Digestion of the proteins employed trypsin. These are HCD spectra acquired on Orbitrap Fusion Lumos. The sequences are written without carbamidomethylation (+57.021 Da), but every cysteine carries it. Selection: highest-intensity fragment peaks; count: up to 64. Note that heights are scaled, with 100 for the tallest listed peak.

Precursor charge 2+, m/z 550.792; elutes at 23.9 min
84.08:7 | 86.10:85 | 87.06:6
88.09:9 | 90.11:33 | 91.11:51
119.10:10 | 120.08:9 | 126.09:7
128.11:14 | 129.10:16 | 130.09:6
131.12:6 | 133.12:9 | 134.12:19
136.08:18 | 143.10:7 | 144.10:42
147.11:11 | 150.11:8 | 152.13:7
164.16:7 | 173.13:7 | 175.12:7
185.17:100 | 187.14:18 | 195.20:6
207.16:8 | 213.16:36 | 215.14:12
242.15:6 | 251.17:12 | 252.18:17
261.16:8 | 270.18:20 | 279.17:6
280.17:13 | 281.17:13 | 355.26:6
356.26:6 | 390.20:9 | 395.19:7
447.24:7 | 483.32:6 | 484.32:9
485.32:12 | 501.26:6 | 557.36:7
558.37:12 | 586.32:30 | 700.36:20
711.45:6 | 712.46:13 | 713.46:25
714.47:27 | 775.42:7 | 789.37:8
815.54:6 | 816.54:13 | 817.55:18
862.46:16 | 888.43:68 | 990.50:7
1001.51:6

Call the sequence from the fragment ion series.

Charge 2+ and m/z 550.792 put the neutral mass of the precursor at 1099.569 Da.

The y ions, taken from the C-terminus, build up from water plus a proton (19.018):
y1 147.11: +128.09 = K
y? 261.16: +114.05 = maybe N, or G + G
y? 390.20: +129.04 = E
y? 586.32: +196.12 = perhaps P + V (order unknown)
y? 700.36: +114.04 = N
y? 888.43: +188.07 = perhaps G + M, or S + T (order unknown)
y? 1001.51: +113.08 = L/I
Last y ion to whole peptide (MH+): 99.07 = V

The b-ion series, read from the N-terminus, with a start of 1.007 (one proton):
b2 213.16: +212.15 = perhaps L/I + V (order unknown)
b3 270.18: +57.02 = G

From b 270.18, y 700.36 and the neutral mass: 131.04 = M

Partial sequence: VLGMN<196.12>E<114.05>K. Mass does not tell L from I, so L stands for either.

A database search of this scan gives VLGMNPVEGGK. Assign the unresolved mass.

PV accounts for the 196.12 gap (calc. 196.121).
GG accounts for the 114.05 gap (calc. 114.043).
Peptide mass: 1099.570 Da (calculated).

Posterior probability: 0.99
Ion assignments:
147.11  y1
261.16  y3
390.20  y4
586.32  y6
700.36  y7
888.43  y9
1001.51  y10
501.26  y10++
213.16  b2
270.18  b3
129.10  y1-H2O
130.09  y1-NH3
185.17  a2
84.08  imm K-NH3
86.10  imm L/I
87.06  imm N